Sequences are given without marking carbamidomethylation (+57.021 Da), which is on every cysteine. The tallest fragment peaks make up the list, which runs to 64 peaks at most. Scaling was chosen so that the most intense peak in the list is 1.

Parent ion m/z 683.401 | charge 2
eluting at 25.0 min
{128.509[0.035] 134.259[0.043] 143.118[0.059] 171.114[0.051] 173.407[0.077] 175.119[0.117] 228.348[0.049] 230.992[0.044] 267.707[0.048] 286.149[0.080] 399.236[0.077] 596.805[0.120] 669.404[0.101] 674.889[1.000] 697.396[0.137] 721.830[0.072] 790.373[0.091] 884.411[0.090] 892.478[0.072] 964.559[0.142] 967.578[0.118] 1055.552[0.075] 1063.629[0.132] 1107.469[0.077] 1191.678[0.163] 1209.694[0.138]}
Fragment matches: 674.889 = prec-NH3++ | 1191.678 = b11+ | 964.559 = b9+ | 1209.694 = y11+ | 697.396 = b6+ | 1063.629 = b10+ | 967.578 = y9+ | 175.119 = y1+ | 669.404 = y6+ | 286.149 = y2-NH3+ | 399.236 = b3+ | 143.118 = int GI-CO | 171.114 = int GI
Possible peptides:
1. RLEVQAPGIVQR [secure, 99%]
Modifications: none | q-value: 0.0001 | Species: Ferrimicrobium acidiphilum | Measured neutral mass: 1364.787 Da | Stretches of unproven order: L2-E3, V4-A6, P7-I9

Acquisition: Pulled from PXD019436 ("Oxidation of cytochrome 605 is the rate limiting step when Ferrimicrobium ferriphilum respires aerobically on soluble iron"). Organism of origin: Ferrimicrobium acidiphilum DSM 19497. Conditions of this sample: strain: DSM 19497; material: cells. The proteins underwent trypsin digestion. The peptide ions were fragmented by HCD; the mass spectrometer was Orbitrap Fusion.